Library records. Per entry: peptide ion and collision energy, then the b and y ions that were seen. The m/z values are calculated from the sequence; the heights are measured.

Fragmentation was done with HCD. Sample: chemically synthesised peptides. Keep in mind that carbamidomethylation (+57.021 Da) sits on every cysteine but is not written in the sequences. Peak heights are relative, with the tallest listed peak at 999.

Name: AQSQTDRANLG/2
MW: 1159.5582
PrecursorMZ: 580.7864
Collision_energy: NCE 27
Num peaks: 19
189.123 140 y2
200.103 649 b2
287.135 90 b3
303.166 20 y3
415.194 20 b4
429.707 20 b8(2+)
481.239 40 y9(2+)
486.728 260 b9(2+)
516.241 20 b5
530.305 50 y5
543.270 220 b10(2+)
545.268 40 y10(2+)
645.331 90 y6
746.379 230 y7
787.369 40 b7
858.406 80 b8
874.438 160 y8
961.470 999 y9
972.449 220 b9

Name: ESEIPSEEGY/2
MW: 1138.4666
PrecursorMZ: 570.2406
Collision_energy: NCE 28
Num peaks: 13
182.081 819 y1
217.082 80 b2
239.103 430 y2
346.124 699 b3
368.145 50 y3
459.209 130 b4
497.188 40 y4
556.261 50 b5
584.220 60 y5
681.273 999 y6
772.336 40 b7
901.379 40 b8
958.400 110 b9

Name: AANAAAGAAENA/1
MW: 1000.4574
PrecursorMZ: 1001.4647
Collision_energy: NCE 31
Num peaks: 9
204.098 225 y2
257.124 746 b3
328.162 929 b4
333.140 211 y3
399.199 999 b5
470.236 478 b6
527.257 802 b7
598.294 943 b8
669.331 324 b9

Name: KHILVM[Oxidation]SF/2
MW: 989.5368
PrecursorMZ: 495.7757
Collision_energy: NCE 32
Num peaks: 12
166.086 999 y1
253.118 659 y2
266.161 270 b2
369.720 70 b6(2+)
379.245 270 b3
400.154 250 y3
413.236 70 b7(2+)
492.329 200 b4
499.222 90 y4
591.398 370 b5
738.433 260 b6
825.465 130 b7

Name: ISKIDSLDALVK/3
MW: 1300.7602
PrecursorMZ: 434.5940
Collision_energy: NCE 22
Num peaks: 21
147.113 30 y1
201.123 30 b2
246.181 30 y2
273.168 10 y5(2+)
279.168 20 b5(2+)
329.218 20 b3
329.710 20 y6(2+)
359.265 30 y3
379.226 20 b7(2+)
430.302 70 y4
436.740 40 b8(2+)
545.329 230 y5
551.329 90 y10(2+)
557.329 10 b5
594.845 999 y11(2+)
644.361 80 b6
658.413 30 y6
745.445 30 y7
860.472 40 y8
943.509 20 b9
973.556 70 y9